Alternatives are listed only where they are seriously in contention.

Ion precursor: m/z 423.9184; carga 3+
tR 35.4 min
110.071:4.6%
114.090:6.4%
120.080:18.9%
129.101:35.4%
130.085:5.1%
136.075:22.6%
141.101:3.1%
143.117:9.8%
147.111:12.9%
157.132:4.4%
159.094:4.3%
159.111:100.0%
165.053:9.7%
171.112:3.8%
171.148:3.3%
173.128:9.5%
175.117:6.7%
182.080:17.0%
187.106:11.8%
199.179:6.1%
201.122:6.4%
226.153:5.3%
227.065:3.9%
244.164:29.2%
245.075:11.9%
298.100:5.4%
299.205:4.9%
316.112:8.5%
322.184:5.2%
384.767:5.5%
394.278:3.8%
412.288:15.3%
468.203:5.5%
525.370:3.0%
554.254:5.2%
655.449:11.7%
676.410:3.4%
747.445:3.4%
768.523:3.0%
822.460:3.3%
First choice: SVEDALGIKIPK
Reliability: 90%
PTMs: none | Chemical formula: C57H100N14O18 | Calculated mass: 1268.7340 Da | Cleavages seen: 5 of 11 | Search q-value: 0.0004 | Neutral mass: 1268.733 Da | Order not fixed by the main ion series: S1-V2, E3-A5, G7-I10
Marked peaks:
110.071:4.6% ?
114.090:6.4% ?
120.080:18.9% ?
129.101:35.4% y1-H2O
130.085:5.1% y1-NH3
136.075:22.6% ?
141.101:3.1% ?
143.117:9.8% internal-LG-CO
147.111:12.9% y1
157.132:4.4% ?
159.094:4.3% ?
159.111:100.0% a2
165.053:9.7% ?
171.112:3.8% internal-LG
171.148:3.3% ?
173.128:9.5% ?
175.117:6.7% ?
182.080:17.0% ?
187.106:11.8% b2
199.179:6.1% ?
201.122:6.4% ?
226.153:5.3% y2-H2O
227.065:3.9% internal-ED-H2O
244.164:29.2% y2
245.075:11.9% internal-ED
298.100:5.4% internal-EDA-H2O
299.205:4.9% internal-GIK
316.112:8.5% internal-EDA
322.184:5.2% ?
384.767:5.5% y7²⁺
394.278:3.8% ?
412.288:15.3% internal-LGIK
468.203:5.5% ?
525.370:3.0% ?
554.254:5.2% ?
655.449:11.7% y6
676.410:3.4% ?
747.445:3.4% ?
768.523:3.0% y7
822.460:3.3% ?

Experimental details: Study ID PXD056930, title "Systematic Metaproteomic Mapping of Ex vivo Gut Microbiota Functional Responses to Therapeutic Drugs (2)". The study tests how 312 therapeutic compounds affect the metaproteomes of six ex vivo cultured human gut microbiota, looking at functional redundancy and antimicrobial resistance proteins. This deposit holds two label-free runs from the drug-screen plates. The sample: organism: human gut metagenome; material: feces (ex vivo cultured gut microbiota). Cleavage enzyme: trypsin. The instrument in this experiment was Orbitrap Exploris 480; ions were fragmented by HCD.